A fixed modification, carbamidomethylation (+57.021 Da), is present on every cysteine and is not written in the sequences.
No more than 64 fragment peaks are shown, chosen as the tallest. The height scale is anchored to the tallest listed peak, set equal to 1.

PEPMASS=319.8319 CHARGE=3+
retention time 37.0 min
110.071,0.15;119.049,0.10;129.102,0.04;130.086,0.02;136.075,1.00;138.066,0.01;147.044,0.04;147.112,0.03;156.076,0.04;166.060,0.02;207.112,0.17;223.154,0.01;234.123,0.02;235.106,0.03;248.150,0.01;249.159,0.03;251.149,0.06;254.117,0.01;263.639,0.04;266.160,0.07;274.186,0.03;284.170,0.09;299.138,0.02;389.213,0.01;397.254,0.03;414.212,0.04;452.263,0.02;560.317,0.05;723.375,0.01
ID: YAYYLHK, confident
Elemental formula: C48H64N10O11
Monoisotopic mass: 956.4756 Da
Matched intensity: 81%
Bonds covered: 5 of 6
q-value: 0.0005
Residues whose order the peaks leave open: Y1-A2
Fragment assignments: 147.112 y1 +K, 284.170 y2 +H, 397.254 y3 +L, 560.317 y4 +Y, 723.375 y5 +Y, 235.106 b2 +YA, 129.102 y1-H2O, 130.086 y1-NH3, 266.160 y2-H2O, 207.112 a2, 223.154 int(LH-CO), 251.149 int(LH), 414.212 int(YLH), 110.071 immonium H, 136.075 immonium Y

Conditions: The sample was sourced from Saccharomycopsis capsularis. Conditions of this sample: strain: CBS 5064; material: cells; treatment: sporulation conditions; medium: YM agar; time: 24 days at 25 °C. Digestion: trypsin. Instrument: Q Exactive (fragmentation by HCD).